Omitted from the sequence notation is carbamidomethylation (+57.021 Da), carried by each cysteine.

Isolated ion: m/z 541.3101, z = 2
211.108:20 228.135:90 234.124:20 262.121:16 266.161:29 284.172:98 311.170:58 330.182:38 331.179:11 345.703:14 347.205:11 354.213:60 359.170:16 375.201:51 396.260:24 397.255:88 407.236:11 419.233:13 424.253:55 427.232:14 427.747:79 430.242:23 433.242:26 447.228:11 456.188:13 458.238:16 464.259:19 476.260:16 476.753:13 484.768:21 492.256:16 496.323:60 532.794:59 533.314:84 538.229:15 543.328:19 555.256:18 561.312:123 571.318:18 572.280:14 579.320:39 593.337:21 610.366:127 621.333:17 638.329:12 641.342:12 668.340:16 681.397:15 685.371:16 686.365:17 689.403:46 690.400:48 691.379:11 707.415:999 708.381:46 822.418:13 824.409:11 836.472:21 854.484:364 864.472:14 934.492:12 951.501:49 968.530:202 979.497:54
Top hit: INFPNVLHK
Reliability: very strong
Modified residues: none
Elemental formula: C51H80N14O12
Error: -2.2 ppm
Matched intensity: 79%
Order not fixed by the main ion series: H8-K9
Assigned peaks: 211.108: b2-NH3, 228.135: b2, 234.124: internal NF-CO, 262.121: internal NF, 266.161: y2-H2O, 284.172: y2, 311.170: internal PNV, 345.703: y6-NH3++, 347.205: a3, 354.213: y6++, 359.170: internal NFP, 375.201: b3, 397.255: y3, 419.233: y7-NH3++, 424.253: internal PNVL, 427.747: y7++, 458.238: internal FPNV, 464.259: internal NVLH, 476.260: y8-NH3++, 484.768: y8++, 496.323: y4, 532.794: precursor-NH3++, 561.312: internal PNVLH, 593.337: y5-NH3, 610.366: y5, 668.340: b6-NH3, 685.371: b6, 707.415: y6, 854.484: y7, 951.501: y8-NH3, 968.530: y8

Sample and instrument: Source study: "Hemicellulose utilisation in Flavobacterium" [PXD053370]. Source organism: Flavobacterium sp. F52. Experimental condition: strain: DSM2064 (UW101); material: whole cells; medium: minimal A medium with glucose. Proteins were cut into peptides with trypsin. Spectrometer: Orbitrap Fusion.